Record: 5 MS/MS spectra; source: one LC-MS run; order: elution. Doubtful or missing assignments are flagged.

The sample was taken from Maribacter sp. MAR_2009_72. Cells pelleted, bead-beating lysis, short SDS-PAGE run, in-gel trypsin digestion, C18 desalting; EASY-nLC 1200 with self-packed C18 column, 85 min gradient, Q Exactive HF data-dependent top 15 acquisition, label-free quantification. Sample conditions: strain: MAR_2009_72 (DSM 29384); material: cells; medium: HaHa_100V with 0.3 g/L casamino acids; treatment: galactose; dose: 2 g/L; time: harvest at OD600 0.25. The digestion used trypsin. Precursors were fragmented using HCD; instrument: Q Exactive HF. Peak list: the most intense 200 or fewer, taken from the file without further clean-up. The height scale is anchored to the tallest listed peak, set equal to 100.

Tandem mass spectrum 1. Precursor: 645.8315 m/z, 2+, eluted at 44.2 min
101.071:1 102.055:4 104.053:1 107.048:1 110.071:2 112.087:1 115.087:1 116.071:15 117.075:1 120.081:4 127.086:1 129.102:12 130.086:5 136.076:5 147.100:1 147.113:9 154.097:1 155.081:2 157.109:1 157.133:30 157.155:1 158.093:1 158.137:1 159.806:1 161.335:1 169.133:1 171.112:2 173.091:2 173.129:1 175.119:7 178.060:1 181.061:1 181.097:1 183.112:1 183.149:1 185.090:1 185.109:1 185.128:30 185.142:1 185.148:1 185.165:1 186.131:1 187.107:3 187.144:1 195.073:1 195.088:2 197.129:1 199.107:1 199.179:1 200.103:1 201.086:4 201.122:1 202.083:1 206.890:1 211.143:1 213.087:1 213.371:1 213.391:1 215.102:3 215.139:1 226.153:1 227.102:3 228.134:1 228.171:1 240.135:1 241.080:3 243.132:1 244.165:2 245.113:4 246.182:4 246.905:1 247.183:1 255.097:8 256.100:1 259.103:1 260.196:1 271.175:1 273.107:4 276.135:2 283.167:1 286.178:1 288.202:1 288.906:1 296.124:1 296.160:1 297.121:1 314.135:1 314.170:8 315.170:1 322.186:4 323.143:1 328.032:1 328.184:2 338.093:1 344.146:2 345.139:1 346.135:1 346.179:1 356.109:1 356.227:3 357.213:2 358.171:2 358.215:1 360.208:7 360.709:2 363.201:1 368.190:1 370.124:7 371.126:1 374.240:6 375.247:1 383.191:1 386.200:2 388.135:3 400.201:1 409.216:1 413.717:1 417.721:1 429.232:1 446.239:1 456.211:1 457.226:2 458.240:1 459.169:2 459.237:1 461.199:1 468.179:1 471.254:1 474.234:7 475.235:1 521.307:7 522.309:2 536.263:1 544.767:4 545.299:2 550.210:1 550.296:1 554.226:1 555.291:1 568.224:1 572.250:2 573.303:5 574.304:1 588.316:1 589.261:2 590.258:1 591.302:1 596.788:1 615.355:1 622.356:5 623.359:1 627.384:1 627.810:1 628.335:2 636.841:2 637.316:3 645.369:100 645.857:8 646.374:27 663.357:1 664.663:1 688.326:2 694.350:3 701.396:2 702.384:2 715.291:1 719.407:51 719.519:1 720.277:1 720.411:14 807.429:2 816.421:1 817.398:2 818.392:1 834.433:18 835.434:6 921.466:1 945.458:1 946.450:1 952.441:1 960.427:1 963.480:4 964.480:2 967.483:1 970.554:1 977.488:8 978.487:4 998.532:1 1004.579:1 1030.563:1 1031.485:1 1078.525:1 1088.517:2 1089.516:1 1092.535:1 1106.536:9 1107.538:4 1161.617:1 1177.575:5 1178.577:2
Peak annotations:
719.407  y6
185.128  b2
157.133  a2
834.433  y7
720.411  y6 M+1
129.102  y1-H2O
1106.536  y9
147.113  y1
255.097  E[Methyl]E-H2O internal
370.124  E[Methyl]ED-H2O internal
360.208  y6 2+
521.307  y4
474.234  PTFQ internal
835.434  y7 M+1
374.240  y3
573.303  PTFQV internal
622.356  y5
130.086  y1-NH3
1177.575  y10
963.480  y8
120.081  immonium F
273.107  E[Methyl]E internal
246.182  y2
544.767  y9-H2O 2+
1107.538  y9 M+1
245.113  E[Methyl]E-CO internal
102.055  immonium E
187.107  AE[Methyl]-CO internal
356.227  y3-H2O
388.135  E[Methyl]ED internal
215.102  AE[Methyl] internal
637.316  precursor-NH3 2+
344.146  AE[Methyl]E internal
964.480  y8 M+1
360.709  y6 2+ M+1
276.135  FQ internal
701.396  y6-H2O
459.169  AE[Methyl]ED internal
328.184  b3
357.213  y3-NH3
1088.517  y9-H2O
572.250  b5
1178.577  y10 M+1
702.384  y6-NH3
457.226  b4
522.309  y4 M+1
171.112  PT-CO internal
101.071  immonium Q
199.107  PT internal
213.087  DP internal
296.124  DPT-H2O internal
945.458  y8-H2O
816.421  y7-H2O
228.134  QV internal
475.235  PTFQ internal M+1
1089.516  y9-H2O M+1
417.721  y7 2+
158.137  a2 M+1
946.450  y8-NH3
256.100  E[Methyl]E-H2O internal M+1
623.359  y5 M+1
358.215  y3-NH3 M+1
429.232  a4
228.171  y2-H2O
574.304  PTFQV internal M+1
181.097  PT-H2O internal
314.135  DPT internal
185.090  DP-CO internal
247.183  y2 M+1
371.126  E[Methyl]ED-H2O internal M+1
461.199  DPTF internal
Candidate: LAE[Methyl]EDPTFQVK
Assignment confidence: 0.80
Other candidates: LAEE[Methyl]DPTFQVK, probability 0.10
The peaks do not settle the modification site.

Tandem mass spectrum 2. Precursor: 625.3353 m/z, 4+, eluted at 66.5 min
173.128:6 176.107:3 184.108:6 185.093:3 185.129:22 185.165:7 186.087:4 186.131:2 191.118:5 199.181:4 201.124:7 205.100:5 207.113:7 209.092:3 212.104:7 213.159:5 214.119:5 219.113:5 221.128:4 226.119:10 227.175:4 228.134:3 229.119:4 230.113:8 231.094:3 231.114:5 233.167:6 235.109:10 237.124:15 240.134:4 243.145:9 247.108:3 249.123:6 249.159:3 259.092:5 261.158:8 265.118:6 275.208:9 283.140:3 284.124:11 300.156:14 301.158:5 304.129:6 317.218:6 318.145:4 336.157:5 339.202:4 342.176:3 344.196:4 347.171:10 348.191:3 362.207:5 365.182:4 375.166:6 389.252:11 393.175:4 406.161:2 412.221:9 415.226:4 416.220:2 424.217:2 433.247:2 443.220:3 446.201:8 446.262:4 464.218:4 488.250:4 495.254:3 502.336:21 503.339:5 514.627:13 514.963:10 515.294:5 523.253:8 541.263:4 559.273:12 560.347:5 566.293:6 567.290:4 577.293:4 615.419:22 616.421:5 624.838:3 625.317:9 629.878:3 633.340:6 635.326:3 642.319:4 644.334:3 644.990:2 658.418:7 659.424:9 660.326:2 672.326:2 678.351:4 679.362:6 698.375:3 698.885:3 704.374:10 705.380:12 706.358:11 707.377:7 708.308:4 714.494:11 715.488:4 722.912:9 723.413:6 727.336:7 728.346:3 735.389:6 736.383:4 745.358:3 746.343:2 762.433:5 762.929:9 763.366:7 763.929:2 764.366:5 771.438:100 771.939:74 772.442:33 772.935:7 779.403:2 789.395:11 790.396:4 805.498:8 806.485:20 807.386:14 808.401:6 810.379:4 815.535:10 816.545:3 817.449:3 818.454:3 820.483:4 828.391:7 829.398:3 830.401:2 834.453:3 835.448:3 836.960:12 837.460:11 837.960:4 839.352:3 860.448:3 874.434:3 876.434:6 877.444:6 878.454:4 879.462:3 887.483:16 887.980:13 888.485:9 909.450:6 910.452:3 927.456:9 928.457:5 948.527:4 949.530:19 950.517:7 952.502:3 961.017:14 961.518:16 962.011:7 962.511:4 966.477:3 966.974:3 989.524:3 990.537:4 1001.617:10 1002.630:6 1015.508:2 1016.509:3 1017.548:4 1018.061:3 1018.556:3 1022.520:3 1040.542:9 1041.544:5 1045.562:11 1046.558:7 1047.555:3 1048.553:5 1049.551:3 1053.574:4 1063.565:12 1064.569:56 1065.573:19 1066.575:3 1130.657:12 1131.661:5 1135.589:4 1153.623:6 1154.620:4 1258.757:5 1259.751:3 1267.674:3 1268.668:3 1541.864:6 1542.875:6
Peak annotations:
771.438  y13 2+
771.939  y13 2+ M+1
772.442  y13 2+ M+2
615.419  y5
502.336  y4
887.483  y15 2+
961.518  y16 2+ M+1
961.017  y16 2+
887.980  y15 2+ M+1
514.627  y13 3+
1130.657  y9
836.960  y14 2+
837.460  y14 2+ M+1
706.358  b7-H2O
714.494  y6
389.252  y3
284.124  PGE internal
1001.617  y8
815.535  y7
514.963  y13 3+ M+1
762.929  y13-NH3 2+
888.485  y15 2+ M+2
275.208  y2
722.912  y12 2+
412.221  PGEK internal
446.201  b5-H2O
230.113  b3
962.011  y16 2+ M+2
727.336  PGEKEW internal
212.104  b3-H2O
1541.864  y13
375.166  b4-H2O
723.413  y12 2+ M+1
1542.875  y13 M+1
1131.661  y9 M+1
762.433  y13-H2O 2+
336.157  TYA internal
362.207  LFT internal
503.339  y4 M+1
616.421  y5 M+1
515.294  y13 3+ M+2
1258.757  y10
837.960  y14 2+ M+2
464.218  b5
541.263  PGEKE internal
393.175  b4
577.293  b6
365.182  a4
318.145  TYA-H2O internal
962.511  y16 2+ M+3
344.196  LFT-H2O internal
1259.751  y10 M+1
348.191  YAL internal
629.878  y10 2+
816.545  y7 M+1
952.502  y16-NH3 2+
728.346  PGEKEW internal M+1
433.247  ALFT internal
Candidate: AGTYALFTMPGEKEWTVILNKK isolated at M+1
Assignment confidence: 0.99
Other candidates: none

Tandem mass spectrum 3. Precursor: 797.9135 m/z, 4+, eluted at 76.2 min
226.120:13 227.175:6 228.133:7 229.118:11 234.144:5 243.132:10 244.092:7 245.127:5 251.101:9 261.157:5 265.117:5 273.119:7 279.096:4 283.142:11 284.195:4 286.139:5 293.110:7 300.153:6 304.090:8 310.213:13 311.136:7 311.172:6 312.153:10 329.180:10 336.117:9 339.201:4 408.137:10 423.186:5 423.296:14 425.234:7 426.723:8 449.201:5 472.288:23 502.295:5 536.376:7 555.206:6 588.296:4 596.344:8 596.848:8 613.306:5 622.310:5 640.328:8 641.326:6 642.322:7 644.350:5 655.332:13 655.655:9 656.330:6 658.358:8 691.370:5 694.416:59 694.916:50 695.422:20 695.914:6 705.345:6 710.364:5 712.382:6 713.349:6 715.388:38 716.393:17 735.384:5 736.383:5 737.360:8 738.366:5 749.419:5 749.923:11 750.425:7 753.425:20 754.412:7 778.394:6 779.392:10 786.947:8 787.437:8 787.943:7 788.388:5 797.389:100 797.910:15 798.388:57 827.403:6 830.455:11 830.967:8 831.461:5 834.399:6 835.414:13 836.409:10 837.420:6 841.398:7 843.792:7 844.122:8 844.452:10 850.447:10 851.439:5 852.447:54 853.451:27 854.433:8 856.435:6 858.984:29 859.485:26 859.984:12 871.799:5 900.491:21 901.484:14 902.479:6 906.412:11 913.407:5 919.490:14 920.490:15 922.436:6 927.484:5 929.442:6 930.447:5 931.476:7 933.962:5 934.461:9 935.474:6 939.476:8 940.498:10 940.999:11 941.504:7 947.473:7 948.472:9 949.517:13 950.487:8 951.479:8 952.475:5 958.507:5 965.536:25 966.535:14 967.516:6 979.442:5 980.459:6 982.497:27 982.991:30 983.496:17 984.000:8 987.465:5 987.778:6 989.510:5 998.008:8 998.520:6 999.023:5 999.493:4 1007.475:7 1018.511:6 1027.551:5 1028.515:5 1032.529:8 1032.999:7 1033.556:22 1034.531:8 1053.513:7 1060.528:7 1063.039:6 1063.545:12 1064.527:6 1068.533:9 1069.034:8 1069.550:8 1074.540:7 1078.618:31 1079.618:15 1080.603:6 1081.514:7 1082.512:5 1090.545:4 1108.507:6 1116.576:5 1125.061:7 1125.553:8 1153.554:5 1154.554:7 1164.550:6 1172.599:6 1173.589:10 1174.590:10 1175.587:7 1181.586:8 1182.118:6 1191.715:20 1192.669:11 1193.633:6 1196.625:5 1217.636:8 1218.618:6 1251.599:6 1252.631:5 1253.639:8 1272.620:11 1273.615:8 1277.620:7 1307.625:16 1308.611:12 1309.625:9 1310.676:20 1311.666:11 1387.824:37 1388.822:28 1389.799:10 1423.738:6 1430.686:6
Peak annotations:
694.416  y12 2+
852.447  y7
694.916  y12 2+ M+1
715.388  y6
1387.824  y12
1078.618  y9
858.984  y16 2+
1388.822  y12 M+1
853.451  y7 M+1
859.485  y16 2+ M+1
965.536  y8
472.288  y4
900.491  b8
695.422  y12 2+ M+2
753.425  b7
1191.715  y10
716.393  y6 M+1
1307.625  b11
1079.618  y9 M+1
966.535  y8 M+1
423.296  PVIL internal
835.414  y7-NH3
226.120  QP internal
310.213  PVI internal
859.984  y16 2+ M+2
1063.545  b9
749.923  y13-NH3 2+
830.455  y15 2+
283.142  GQP internal
229.118  DI internal
940.999  y17 2+ M+1
1174.590  b10-H2O
408.137  YED internal
329.180  b3
940.498  y17 2+
312.153  b3-NH3
251.101  DY-CO internal
336.117  DYG internal
1217.636  y21 2+
426.723  y7 2+
786.947  y14 2+
998.008  y18 2+
640.328  b6
596.848  y10 2+ M+1
596.344  y10 2+
658.358  y5
1175.587  b10-H2O M+1
311.136  FY internal
228.133  y4-NH3 2+
750.425  y13-NH3 2+ M+1
273.119  SGQ internal
941.504  y17 2+ M+2
227.175  IL internal
555.206  FYED internal
641.326  b6 M+1
311.172  b3-H2O
622.310  b6-H2O
261.157  IF internal
245.127  y2-NH3
736.383  b7-NH3
989.510  y18-NH3 2+
279.096  DY internal
588.296  b10-NH3 2+
Candidate: AKEPVDIFYEDYGSGQPVILIHGWPLSR isolated at M+2
Assignment confidence: 0.99
Other candidates: none

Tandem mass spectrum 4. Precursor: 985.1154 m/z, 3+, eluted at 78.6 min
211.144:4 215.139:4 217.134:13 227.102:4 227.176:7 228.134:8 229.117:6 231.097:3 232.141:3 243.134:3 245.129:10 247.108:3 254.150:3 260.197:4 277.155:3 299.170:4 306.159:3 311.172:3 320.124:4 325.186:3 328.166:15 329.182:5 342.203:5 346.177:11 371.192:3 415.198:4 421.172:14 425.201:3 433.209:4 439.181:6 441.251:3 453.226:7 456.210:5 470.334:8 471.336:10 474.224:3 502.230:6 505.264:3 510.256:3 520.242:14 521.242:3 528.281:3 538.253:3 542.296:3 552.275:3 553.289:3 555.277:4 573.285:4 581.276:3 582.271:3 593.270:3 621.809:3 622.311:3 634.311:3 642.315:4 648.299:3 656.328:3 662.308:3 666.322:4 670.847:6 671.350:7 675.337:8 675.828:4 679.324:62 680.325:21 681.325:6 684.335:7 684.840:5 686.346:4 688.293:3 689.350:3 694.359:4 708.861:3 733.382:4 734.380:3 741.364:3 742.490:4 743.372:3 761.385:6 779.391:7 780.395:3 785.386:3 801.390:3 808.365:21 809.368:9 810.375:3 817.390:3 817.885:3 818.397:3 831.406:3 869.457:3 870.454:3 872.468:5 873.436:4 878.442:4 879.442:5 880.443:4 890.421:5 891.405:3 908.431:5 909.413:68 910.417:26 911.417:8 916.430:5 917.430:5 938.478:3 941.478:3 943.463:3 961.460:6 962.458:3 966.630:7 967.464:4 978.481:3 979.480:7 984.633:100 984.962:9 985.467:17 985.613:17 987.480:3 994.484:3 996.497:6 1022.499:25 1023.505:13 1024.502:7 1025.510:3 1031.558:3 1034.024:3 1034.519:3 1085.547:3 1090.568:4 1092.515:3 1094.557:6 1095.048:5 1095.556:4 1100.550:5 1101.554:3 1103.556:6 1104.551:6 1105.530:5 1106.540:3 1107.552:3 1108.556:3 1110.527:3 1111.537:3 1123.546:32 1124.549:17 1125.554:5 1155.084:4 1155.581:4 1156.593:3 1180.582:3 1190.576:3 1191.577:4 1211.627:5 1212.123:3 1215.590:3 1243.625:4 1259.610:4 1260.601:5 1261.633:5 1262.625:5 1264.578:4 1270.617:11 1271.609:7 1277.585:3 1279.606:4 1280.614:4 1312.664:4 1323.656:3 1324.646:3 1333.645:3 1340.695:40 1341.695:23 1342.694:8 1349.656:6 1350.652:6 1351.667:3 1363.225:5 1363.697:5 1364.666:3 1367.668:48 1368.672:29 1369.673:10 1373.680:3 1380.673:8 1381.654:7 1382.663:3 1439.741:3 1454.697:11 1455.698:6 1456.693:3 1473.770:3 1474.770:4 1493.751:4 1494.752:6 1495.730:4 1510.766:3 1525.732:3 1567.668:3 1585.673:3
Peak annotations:
909.413  y7
679.324  y5
1367.668  y11
1123.546  y9
1368.672  y11 M+1
910.417  y7 M+1
1022.499  y8
808.365  y6
680.325  y5 M+1
1124.549  y9 M+1
328.166  PFT-H2O internal
520.242  b5-H2O
421.172  b4-H2O
1023.505  y8 M+1
217.134  PF-CO internal
346.177  PFT internal
1454.697  y12
1270.617  y10
1369.673  y11 M+2
245.129  PF internal
809.368  y6 M+1
228.134  VQ internal
911.417  y7 M+2
675.337  y11-H2O 2+
684.335  y11 2+
453.226  y3
1024.502  y8 M+2
979.480  b9
779.391  b7
439.181  b4
1455.698  y12 M+1
681.325  y5 M+2
761.385  b7-H2O
1349.656  y11-H2O
961.460  b9-H2O
1350.652  y11-H2O M+1
329.182  TVQ internal
1125.554  y9 M+2
1105.530  y9-H2O
684.840  y11 2+ M+1
908.431  b8
890.421  b8-H2O
215.139  TI internal
880.443  a8
320.124  b3-H2O
433.209  SPFT internal
666.322  b6
675.828  y11-NH3 2+
227.102  EP internal
1456.693  y12 M+2
521.242  b5-H2O M+1
538.253  b5
891.405  b8-NH3
810.375  y6 M+2
648.299  b6-H2O
662.308  y5-NH3
962.458  b9-H2O M+1
311.172  TVQ-H2O internal
1107.552  y9-H2O M+2
1108.556  y9-H2O M+3
1092.515  b10-H2O
371.192  QLE internal
689.350  PFTITE internal
1110.527  b10
306.159  y2
1351.667  y11-H2O M+2
1585.673  b15
243.134  LE internal
510.256  a5
1567.668  b15-H2O
1025.510  y8 M+3
231.097  TE internal
1525.732  y13
1106.540  y9-H2O M+1
1111.537  b10 M+1
780.395  b7 M+1
582.271  y4
Candidate: SSYTVQLEAMDSDASPFTITEPEFMR isolated at M+1
Assignment confidence: 0.99
Other candidates: none

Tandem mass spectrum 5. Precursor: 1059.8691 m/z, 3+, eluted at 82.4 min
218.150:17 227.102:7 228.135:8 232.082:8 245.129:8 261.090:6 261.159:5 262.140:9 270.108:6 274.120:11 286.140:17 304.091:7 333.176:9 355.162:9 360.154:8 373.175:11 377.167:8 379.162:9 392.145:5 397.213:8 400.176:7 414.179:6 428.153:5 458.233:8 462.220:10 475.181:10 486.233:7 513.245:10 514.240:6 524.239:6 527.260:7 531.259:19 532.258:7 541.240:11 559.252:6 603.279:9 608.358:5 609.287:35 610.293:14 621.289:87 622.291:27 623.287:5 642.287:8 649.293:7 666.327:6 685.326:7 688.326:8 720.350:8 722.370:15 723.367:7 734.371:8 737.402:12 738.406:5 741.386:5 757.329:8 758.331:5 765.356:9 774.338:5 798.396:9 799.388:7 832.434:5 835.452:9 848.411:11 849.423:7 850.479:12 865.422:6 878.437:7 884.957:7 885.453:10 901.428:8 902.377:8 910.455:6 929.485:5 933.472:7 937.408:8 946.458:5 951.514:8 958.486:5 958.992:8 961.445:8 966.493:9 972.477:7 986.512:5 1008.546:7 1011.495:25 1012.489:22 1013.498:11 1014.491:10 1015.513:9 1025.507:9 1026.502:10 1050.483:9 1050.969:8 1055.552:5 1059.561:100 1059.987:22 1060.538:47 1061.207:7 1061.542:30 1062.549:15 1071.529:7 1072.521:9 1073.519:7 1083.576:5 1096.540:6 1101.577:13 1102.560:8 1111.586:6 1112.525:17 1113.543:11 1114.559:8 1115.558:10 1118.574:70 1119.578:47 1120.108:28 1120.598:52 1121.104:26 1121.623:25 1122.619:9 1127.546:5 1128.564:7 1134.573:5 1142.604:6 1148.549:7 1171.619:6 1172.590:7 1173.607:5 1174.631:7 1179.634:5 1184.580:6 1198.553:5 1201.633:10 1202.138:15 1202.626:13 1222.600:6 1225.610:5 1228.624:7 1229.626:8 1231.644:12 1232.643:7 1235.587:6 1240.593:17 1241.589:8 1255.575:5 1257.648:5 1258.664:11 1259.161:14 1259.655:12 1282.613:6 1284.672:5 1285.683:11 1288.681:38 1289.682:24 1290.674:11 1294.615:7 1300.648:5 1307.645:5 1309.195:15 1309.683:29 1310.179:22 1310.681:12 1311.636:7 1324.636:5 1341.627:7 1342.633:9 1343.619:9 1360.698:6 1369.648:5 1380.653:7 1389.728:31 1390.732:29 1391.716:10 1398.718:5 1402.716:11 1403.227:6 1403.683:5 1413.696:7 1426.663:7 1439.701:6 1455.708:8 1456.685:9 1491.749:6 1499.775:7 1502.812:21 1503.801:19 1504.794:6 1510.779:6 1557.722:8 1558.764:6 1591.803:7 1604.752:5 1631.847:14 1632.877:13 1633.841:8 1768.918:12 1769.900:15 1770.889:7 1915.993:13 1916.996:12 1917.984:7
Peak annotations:
1118.574  y10
1119.578  y10 M+1
1288.681  y12
609.287  y5
1389.728  y13
1390.732  y13 M+1
1120.108  y20 2+
1289.682  y12 M+1
1502.812  y14
531.259  a5
218.150  y2
286.140  b3
1202.138  y21 2+ M+1
1309.195  y23 2+
722.370  y6
1631.847  y15
1259.161  y22 2+ M+1
610.293  y5 M+1
1915.993  y17
1259.655  y22 2+ M+2
1231.644  y11
1916.996  y17 M+1
737.402  PLIFHE internal
1768.918  y16
373.175  b4
1258.664  y22 2+
541.240  b5-H2O
462.220  y4
885.453  y16 2+ M+1
1201.633  y21 2+
835.452  y7
333.176  y3
379.162  TNY internal
355.162  b4-H2O
757.329  b7-NH3
642.287  b6-H2O
228.135  GIG internal
958.992  y17 2+ M+1
937.408  b8
1232.643  y11 M+1
723.367  y6 M+1
884.957  y16 2+
532.258  a5 M+1
1917.984  y17 M+2
1413.696  b25-NH3 2+
527.260  IFHE internal
1111.586  y20-NH3 2+
414.179  FHE internal
559.252  b5
958.486  y17 2+
392.145  FED internal
608.358  PLIFH internal
774.338  b7
738.406  PLIFHE internal M+1
1300.648  y23-NH3 2+
758.331  b7-NH3 M+1
Candidate: LGDSWTNYPLIFHELTGIGPELIFEDAK isolated at M+2
Assignment confidence: 0.90
Other candidates: LGDSWTN[Deamidated]YPLIFHELTGIGPELIFEDAK isolated at M+1, probability 0.10
The 1 Da shift has two readings: isotope or deamidation.